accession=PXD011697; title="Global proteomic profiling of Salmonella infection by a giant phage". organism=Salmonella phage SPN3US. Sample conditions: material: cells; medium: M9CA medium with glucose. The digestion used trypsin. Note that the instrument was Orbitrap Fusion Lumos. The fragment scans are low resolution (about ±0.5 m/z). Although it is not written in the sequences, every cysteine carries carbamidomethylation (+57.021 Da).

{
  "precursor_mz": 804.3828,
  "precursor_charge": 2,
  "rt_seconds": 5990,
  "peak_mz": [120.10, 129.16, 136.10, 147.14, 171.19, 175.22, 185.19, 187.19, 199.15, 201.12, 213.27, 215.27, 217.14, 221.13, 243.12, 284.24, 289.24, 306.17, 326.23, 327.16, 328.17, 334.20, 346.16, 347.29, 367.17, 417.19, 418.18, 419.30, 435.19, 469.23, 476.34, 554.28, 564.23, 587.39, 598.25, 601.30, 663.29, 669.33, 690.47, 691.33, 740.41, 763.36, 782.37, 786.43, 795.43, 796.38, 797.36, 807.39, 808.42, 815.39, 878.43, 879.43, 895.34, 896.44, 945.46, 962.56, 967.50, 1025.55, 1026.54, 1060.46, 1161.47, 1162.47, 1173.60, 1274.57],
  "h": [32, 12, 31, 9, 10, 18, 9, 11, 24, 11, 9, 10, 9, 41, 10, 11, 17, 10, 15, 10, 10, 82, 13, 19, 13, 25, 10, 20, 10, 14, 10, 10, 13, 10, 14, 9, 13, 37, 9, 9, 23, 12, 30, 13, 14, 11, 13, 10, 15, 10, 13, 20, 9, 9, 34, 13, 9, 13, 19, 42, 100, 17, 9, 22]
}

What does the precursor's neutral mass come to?
Subtract 1.00728 from the m/z and multiply the result by 2: 1606.751 Da.

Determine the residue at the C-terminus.
That is arginine (R).

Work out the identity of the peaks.
y1: 175.22
y3: 469.23
y4: 598.25
y5: 669.33
y6: 782.37
y7: 945.46
y8: 1060.46
y9: 1161.47
y10: 1274.57
b2: 221.13
b3: 334.20
b6: 663.29
b7-H2O: 808.42
a4: 419.30
y2 or a3: 306.17
parent-H2O²⁺: 795.43
y9 M+1: 1162.47

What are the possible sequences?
{"YGLITDYLAEYMR": 0.90}

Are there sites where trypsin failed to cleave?
No, none.

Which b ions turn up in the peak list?
b2, b3 and b6.

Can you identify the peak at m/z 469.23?
That peak, m/z 469.23, is y3: the last 3 residues (YMR), charge 1+.